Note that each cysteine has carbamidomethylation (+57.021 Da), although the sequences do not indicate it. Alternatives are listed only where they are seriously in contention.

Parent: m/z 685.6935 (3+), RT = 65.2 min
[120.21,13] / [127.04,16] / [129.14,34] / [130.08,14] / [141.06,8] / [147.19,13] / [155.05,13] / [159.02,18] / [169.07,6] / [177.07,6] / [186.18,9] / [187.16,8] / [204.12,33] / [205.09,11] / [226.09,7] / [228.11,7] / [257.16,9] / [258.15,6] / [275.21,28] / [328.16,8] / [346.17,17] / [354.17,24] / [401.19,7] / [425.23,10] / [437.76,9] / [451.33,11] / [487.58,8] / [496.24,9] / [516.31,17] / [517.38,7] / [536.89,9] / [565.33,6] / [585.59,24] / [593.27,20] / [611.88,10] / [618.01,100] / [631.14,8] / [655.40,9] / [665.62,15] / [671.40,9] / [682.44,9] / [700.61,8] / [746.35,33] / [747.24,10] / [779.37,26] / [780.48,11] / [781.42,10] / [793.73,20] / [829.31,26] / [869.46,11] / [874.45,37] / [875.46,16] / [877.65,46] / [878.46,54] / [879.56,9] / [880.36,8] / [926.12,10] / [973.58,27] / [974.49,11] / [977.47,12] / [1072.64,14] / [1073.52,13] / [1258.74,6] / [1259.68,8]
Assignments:
- y19^3, 618.01
- y18^2, 877.65
- y9, 874.45
- y1-H2O, 129.14
- y8, 746.35
- y2, 204.12
- y3, 275.21
- y10, 973.58
- b9-H2O, 779.37
- y17^2, 829.31
- y18^3, 585.59
- y16^2, 793.73
- immonium W, 159.02
- y4, 346.17
- y6, 516.31
- y9 M+1, 875.46
- y13^2, 665.62
- y11, 1072.64
- y1, 147.19
- y10 M+1, 974.49
- b9-H2O M+1, 780.48
- y8 M+1, 747.24
- y19^2, 926.12
- b7 or b13^2, 655.40
- y2-H2O, 186.18
- y9^2, 437.76
- y3-H2O, 257.16
- y11^2, 536.89
- y4-H2O or b7^2, 328.16
- y10^2, 487.58
- y6 M+1, 517.38
- y12, 1258.74
- a2, 177.07
Sequence: FGPPAGQAAWVVKDDGLAAGK
Match confidence: very strong, 99%
PTMs: none
Formula: C94H143N25O27
Error: +0.1 ppm
Explained intensity: 65%
Bond coverage: 15 of 20
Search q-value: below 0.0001
Protein: Phosphoribosylamine--glycine ligase (purD, I7GFT2)
Location: 136-156
Organism: Mycolicibacterium smegmatis

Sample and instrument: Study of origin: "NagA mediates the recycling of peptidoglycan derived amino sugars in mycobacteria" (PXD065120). Species: Mycolicibacterium smegmatis. Sample details: material: whole cells; medium: Middlebrook 7H9; time: mid-exponential phase (OD600 0.8); genotype: nagA deletion mutant. The sample was digested using trypsin. Instrument of acquisition: Orbitrap Fusion. MS2 resolution: low (0.5 m/z tolerance).